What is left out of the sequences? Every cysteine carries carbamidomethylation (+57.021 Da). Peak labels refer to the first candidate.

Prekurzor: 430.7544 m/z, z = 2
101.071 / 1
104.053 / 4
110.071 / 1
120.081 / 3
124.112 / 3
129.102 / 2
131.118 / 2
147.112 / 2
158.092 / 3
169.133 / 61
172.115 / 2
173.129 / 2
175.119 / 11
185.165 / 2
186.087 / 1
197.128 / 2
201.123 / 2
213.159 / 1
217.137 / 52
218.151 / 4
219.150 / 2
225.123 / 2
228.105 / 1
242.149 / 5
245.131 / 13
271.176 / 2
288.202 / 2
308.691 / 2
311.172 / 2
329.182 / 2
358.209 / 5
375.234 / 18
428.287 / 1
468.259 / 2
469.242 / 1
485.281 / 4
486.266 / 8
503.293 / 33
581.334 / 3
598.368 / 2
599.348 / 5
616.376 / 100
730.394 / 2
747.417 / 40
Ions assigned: {"175.119": "y1 +R", "288.202": "y2 +L", "375.234": "y3 +S", "503.293": "y4 +Q", "616.376": "y5 +L", "308.691": "y5++", "747.417": "y6 +M", "245.131": "b2 +LM", "158.092": "y1-NH3", "271.176": "y2-NH3", "485.281": "y4-H2O", "598.368": "y5-H2O", "599.348": "y5-NH3", "730.394": "y6-NH3", "468.259": "b4-H2O", "469.242": "b4-NH3", "217.137": "a2", "173.129": "internal SL-CO", "201.123": "internal SL", "242.149": "internal LQ", "311.172": "internal LQS-H2O", "329.182": "internal LQS", "101.071": "immonium Q", "104.053": "immonium M"}
Sequence: LMLQSLR 0.85 or LMIQSLR 0.15
The I/L forms fit the peaks equally well.
Modifications: none | Theoretical neutral mass: 859.4950 Da | Precursor error: -0.8 ppm | Intensity explained: 74% | Precursor neutral mass: 859.494 Da | Stretches of unproven order: none

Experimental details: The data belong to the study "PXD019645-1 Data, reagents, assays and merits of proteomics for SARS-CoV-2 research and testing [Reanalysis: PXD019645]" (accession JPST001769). The enzyme used for digestion was trypsin. MS instrument: Orbitrap Fusion Lumos.